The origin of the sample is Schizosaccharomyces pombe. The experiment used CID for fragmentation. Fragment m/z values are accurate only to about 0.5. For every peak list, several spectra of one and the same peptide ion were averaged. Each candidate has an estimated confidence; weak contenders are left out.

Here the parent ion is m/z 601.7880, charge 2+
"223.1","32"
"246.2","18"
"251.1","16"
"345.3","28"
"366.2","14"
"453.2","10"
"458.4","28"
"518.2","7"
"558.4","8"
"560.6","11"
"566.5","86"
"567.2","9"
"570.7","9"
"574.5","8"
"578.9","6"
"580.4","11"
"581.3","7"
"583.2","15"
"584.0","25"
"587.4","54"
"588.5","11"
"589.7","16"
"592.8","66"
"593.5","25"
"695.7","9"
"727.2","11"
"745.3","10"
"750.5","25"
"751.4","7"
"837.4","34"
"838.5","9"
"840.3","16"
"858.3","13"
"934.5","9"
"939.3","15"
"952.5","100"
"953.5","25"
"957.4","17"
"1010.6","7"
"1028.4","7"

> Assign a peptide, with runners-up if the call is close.
SYDSYEIVAR
Certainty: confident, 99%

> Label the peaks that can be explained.
246.2  y2+
345.3  y3+
458.4  y4+
587.4  y5+
750.5  y6+
837.4  y7+
952.5  y8+
558.4  y9++
251.1  b2+
366.2  b3+
453.2  b4+
745.3  b6+
858.3  b7+
957.4  b8+
1028.4  b9+
934.5  y8-H2O+
727.2  b6-H2O+
840.3  b7-H2O+
1010.6  b9-H2O+
223.1  a2+
592.8  p-H2O++
588.5  y5+ 13C
751.4  y6+ 13C
838.5  y7+ 13C
953.5  y8+ 13C